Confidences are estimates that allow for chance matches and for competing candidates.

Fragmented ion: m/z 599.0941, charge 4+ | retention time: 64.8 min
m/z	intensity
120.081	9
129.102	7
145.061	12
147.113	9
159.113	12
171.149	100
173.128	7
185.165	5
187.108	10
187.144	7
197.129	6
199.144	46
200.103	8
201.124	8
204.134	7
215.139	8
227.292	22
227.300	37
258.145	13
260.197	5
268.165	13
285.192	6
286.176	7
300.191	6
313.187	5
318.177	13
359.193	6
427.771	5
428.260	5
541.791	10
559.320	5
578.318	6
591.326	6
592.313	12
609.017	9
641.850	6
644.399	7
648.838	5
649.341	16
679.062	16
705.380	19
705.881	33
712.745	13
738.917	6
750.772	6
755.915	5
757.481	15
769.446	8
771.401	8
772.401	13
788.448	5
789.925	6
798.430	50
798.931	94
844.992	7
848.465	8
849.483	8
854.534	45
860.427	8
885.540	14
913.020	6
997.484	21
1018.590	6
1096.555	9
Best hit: SGLTPLHLVAQEGHVPVADVLIK (confidence 0.99)
Molecular formula: C109H181N29O31
Precursor mass error: -0.2 ppm
Source protein: Ankyrin-1 (ANK1, P16157)
Protein positions: 667-689
Protein's organism: Homo sapiens
Measured neutral mass: 2392.347 Da
Stretches of unproven order: P5-L6, H7-Q11, E12-V15, V17-V20
Explained peaks: [(147.113, "y1+"), (260.197, "y2+"), (187.144, "y3++"), (757.481, "y7+"), (854.534, "y8+"), (427.771, "y8++"), (913.020, "y17++"), (609.017, "y17+++"), (679.062, "y19+++"), (712.745, "y20+++"), (769.446, "y22+++"), (145.061, "b2+"), (258.145, "b3+"), (359.193, "b4+"), (559.320, "b11++"), (129.102, "y1-H2O+")]
Probable second peptide in the scan: VVSVLTVVHQDWLNGK (3+), giving b2+ 199.144, y2+ 204.134, b3+ 286.176, y3+ 318.177, y7+ 860.427, y8+ 997.484, y9+ 1096.555

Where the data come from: The sample was sourced from Homo sapiens. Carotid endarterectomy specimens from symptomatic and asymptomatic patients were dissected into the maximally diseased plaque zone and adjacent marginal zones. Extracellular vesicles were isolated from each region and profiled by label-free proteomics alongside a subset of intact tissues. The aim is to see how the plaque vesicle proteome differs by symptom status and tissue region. Protease: trypsin. The peptide ions were fragmented by HCD; the mass spectrometer was Orbitrap Exploris 480.